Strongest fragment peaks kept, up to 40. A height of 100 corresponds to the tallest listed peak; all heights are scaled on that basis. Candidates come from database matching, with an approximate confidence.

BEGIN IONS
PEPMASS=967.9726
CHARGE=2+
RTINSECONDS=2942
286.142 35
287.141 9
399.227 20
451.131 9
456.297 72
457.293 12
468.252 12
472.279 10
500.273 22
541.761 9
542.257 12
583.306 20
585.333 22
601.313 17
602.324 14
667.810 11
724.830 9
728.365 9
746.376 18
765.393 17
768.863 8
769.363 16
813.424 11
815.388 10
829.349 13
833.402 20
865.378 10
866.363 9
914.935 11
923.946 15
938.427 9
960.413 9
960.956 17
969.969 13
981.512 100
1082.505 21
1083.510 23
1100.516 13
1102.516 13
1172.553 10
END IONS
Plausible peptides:
#1 GEVITTYC(pam)P(ox)ANNEPIAR (0.65)
Annotated peaks:
b3+ 286.142
b4+ 399.227
y4+ 456.297
a5+ 472.279
b5+ 500.273
b6-H2O+ 583.306
y5+ 585.333
b6+ 601.313
y11++ 667.810
b7-H2O+ 746.376
y13++ 768.863
y13++ isotope 769.363
y7+ 813.424
b8+ 938.427

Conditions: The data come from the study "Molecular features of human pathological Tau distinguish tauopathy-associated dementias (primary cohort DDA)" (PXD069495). Source species: Homo sapiens. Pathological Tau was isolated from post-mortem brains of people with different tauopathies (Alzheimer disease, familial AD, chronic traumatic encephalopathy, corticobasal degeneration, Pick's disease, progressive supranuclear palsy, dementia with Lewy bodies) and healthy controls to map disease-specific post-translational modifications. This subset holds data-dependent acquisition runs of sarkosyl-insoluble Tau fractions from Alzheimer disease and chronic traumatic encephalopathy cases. Recorded for this sample: material: cerebral cortex; clinical group: Alzheimer disease; extract: sarkosyl-insoluble fraction. Proteolysis was carried out with trypsin. Acquisition instrument: timsTOF Pro.